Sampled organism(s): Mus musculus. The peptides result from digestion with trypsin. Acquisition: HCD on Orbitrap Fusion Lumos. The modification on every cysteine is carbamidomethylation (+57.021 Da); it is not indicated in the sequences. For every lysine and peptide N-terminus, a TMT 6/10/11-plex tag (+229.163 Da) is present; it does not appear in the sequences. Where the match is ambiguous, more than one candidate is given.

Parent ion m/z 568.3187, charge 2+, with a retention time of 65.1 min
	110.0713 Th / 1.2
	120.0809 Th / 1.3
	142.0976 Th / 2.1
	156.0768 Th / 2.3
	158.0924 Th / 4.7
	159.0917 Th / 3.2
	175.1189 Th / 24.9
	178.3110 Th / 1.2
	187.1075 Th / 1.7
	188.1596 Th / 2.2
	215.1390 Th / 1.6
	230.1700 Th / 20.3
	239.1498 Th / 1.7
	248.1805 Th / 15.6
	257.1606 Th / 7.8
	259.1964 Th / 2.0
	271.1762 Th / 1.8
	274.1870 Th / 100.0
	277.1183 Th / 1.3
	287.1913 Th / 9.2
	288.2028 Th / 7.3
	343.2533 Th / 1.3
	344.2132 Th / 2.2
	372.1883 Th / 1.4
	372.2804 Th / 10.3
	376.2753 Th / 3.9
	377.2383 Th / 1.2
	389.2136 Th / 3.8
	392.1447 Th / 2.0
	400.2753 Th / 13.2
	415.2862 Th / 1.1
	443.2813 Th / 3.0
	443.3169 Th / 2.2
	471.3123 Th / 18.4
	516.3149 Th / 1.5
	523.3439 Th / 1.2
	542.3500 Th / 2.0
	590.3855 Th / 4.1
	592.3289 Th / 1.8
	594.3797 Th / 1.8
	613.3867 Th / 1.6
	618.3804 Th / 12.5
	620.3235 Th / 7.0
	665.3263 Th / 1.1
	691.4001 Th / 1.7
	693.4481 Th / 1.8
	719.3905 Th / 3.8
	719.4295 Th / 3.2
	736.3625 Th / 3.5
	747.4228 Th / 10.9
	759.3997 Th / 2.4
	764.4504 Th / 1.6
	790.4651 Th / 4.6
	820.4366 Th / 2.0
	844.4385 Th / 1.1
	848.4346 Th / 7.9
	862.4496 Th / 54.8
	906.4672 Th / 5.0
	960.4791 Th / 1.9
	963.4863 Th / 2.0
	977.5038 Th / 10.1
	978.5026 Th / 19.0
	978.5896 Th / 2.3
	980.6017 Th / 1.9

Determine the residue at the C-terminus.
R, arginine.

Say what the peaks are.
175.1189,y(1)
274.1870,y(2)
389.2136,y(3)
665.3263,y(5)
736.3625,y(6)
287.1913,b(1)
400.2753,b(2)
471.3123,b(3)
618.3804,b(4)
747.4228,b(5)
862.4496,b(6)
158.0924,y(1)-17
257.1606,y(2)-17
372.1883,y(3)-17
844.4385,b(6)-18
259.1964,a(1)
372.2804,a(2)
443.3169,a(3)
590.3855,a(4)
719.4295,a(5)
277.1183,internal-FE
392.1447,internal-FED
120.0809,imm. F
230.1700,tag ion

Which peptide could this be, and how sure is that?
- GIAFEDVR (confidence 99%)